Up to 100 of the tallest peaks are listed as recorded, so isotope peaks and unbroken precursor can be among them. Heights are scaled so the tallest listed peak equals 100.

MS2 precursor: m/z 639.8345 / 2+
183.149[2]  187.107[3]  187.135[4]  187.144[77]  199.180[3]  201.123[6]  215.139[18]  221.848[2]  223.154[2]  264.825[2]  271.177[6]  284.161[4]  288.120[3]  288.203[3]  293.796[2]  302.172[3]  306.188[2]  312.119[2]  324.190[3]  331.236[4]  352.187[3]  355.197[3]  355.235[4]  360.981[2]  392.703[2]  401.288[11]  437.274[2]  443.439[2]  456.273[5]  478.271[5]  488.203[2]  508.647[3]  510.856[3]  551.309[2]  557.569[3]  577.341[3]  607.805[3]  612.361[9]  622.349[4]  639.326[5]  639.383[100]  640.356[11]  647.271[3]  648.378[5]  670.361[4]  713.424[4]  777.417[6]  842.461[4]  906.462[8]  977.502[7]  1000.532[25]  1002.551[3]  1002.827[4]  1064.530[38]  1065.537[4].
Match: TISAEEAVM(ox)AIK
Match confidence: confident
Not ruled out: none found
Molecular formula: C54H95N13O20S
Calculated monoisotopic mass: 1277.6537 Da
Mass error: +0.6 ppm
Matched intensity: 50%
Cleavages seen: 8 of 11
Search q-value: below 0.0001
Species: Chlorobaculum tepidum
Residues the ladder does not order: T1-I2, A10-K12
Explained peaks: a2 187.144; y10 1064.530; y10-CH4SO 1000.532; b2 215.139; y8 906.462; y9 977.502; internal-IS 201.123; y7 777.417; y4 478.271; y6 648.378; y8-CH4SO 842.461; y7-CH4SO 713.424; y10 isotope 1065.537; y3 331.236; b3-H2O 284.161; internal-SAE 288.120; b3 302.172; b4-H2O 355.197; y5 577.341

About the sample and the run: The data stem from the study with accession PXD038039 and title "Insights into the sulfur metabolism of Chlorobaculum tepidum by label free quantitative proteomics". Organism: Chlorobaculum tepidum TLS. Conditions of this sample: material: whole cell lysate; time: 20 hours post incubation. Protease: trypsin. Fragmentation used: HCD.